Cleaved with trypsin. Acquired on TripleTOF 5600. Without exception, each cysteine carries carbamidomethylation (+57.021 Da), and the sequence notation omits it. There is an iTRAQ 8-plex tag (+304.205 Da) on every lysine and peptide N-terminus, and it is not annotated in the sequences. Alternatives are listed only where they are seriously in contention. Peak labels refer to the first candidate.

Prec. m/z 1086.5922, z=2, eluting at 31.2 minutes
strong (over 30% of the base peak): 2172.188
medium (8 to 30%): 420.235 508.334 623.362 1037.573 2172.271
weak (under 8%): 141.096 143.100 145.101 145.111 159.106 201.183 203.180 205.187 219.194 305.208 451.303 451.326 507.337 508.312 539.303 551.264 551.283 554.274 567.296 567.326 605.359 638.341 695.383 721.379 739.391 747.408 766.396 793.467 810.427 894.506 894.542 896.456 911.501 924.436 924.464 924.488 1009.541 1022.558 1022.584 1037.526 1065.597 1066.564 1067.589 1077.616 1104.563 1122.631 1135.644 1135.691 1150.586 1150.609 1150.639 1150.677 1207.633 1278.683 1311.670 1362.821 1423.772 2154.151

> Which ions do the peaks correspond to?
* 451.326 = y1
* 508.334 = y2
* 623.362 = y3
* 793.467 = y5
* 894.506 = y6
* 1022.584 = y8
* 1135.644 = y9
* 420.235 = b1
* 567.296 = b2
* 638.341 = b3
* 739.391 = b4
* 810.427 = b5
* 924.464 = b6
* 1037.573 = b7
* 1150.639 = b8
* 1207.633 = b9
* 1278.683 = b10
* 721.379 = b4-H2O
* 539.303 = a2
* 1122.631 = a8
* 1077.616 = precursor-H2O++
* 2172.188 = precursor
* 305.208 = cleaved tag

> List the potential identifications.
DFATANLIGATGLN(deam)GK (confidence 0.99)

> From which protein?
Alpha-galactosidase (Ahy_B10g101837, A0A444X0K5), residues 290 to 305.

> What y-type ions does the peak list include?
y1, y2, y3, y5, y6, y8 and y9.

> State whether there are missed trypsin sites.
None.